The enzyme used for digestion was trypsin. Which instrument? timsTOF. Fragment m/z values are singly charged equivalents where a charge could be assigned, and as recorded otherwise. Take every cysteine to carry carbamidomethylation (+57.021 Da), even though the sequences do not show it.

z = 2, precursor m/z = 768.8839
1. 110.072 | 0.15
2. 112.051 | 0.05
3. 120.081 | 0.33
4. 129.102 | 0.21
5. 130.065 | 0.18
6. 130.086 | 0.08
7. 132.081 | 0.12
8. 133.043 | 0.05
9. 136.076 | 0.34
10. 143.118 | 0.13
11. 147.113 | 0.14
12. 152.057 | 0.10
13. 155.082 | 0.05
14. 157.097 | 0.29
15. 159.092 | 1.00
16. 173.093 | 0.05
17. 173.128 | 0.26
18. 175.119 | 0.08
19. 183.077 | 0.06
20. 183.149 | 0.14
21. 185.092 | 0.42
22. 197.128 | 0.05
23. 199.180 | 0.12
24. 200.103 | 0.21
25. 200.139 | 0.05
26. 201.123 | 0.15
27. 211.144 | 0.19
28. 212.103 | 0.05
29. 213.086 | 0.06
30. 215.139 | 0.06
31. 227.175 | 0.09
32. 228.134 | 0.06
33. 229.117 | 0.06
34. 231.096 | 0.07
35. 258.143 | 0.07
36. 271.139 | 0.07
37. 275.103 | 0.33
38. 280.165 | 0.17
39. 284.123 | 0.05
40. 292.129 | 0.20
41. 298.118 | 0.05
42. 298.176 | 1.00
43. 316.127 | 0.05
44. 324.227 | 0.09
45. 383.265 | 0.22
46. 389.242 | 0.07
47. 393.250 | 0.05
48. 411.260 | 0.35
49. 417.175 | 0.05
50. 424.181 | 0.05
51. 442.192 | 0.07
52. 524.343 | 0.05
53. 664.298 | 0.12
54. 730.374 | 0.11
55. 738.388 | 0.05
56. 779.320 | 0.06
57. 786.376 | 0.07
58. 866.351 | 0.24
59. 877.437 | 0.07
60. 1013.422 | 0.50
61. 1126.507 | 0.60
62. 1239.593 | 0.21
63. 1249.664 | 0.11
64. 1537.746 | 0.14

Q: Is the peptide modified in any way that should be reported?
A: No, none to report.

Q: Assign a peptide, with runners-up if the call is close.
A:
* SPLIIFSDCDLEK [near certain]

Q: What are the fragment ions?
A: 298.176 [b3]; 1126.507 [y9]; 1013.422 [y8]; 185.092 [b2]; 411.260 [b4]; 120.081 [Imm-F]; 157.097 [a2]; 866.351 [y7]; 383.265 [a4]; 129.102 [y1-H2O]; 1239.593 [y10]; 211.144 [int. PL]; 280.165 [b3-H2O]; 201.123 [int. DL-CO]; 147.113 [y1]; 183.149 [int. PL-CO]; 199.180 [int. LI-CO]; 664.298 [y5]; 227.175 [int. LI]; 324.227 [int. PLI]; 130.086 [y1-NH3]; 258.143 [y2-H2O]; 389.242 [y3]; 229.117 [int. DL]; 779.320 [y6]; 133.043 [Imm-C(cam)]; 524.343 [b5]; 393.250 [b4-H2O]

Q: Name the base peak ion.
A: m/z 298.176, ion b3, the first 3 residues (SPL), charge 1+.

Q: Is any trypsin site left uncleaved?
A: There are none.

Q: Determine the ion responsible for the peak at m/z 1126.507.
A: m/z: 1126.507 | Ion: y9 | Description: the last 9 residues (IFSDCDLEK), charge 1+